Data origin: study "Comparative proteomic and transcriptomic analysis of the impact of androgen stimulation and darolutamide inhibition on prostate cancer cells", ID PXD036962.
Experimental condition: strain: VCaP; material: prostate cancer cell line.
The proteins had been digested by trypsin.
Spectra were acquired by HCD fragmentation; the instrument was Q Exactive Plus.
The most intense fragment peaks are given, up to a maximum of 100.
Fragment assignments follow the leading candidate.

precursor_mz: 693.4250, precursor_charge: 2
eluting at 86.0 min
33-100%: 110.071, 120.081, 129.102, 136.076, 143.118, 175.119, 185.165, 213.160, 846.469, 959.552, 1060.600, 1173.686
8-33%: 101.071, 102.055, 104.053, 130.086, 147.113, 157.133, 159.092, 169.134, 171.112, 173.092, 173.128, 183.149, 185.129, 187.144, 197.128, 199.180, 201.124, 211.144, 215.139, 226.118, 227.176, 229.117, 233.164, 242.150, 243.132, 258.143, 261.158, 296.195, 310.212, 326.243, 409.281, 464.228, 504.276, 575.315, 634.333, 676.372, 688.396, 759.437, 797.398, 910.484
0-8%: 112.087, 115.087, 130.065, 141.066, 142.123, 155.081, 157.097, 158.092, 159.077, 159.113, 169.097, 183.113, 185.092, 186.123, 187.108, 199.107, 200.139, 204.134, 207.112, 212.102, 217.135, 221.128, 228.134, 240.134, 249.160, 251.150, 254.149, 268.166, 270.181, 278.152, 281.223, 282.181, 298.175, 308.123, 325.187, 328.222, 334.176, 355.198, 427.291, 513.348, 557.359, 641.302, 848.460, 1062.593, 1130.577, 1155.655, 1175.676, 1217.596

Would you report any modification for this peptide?
No, nothing to report.

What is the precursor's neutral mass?
Neutral mass = 2 × (m/z − 1.00728) = 1384.835 Da.

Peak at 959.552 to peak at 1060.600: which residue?
For a gap of 101.048, the match is threonine (T), with residue mass 101.048.

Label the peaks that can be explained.
112.087 immonium R-NH3
158.092 y1-NH3
175.119 y1
185.165 a2
213.160 b2
310.212 ILT-H2O internal
326.243 b3
328.222 ILT internal
409.281 b4-H2O
427.291 b4
504.276 y4
575.315 y5
688.396 y6
759.437 y7
846.469 y8
959.552 y9
1060.600 y10
1173.686 y11

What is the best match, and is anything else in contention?
VILTLSAIATLDR
Confidence in the match: near certain

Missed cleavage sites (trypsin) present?
Zero.

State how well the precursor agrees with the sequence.
By calculation the m/z is 693.4218, which means an error of +4.7 ppm.

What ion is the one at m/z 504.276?
m/z 504.276, ion y4, the last 4 residues (TLDR), charge 1+.

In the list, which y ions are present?
y1, y4, y5, y6, y7, y8, y9, y10 and y11.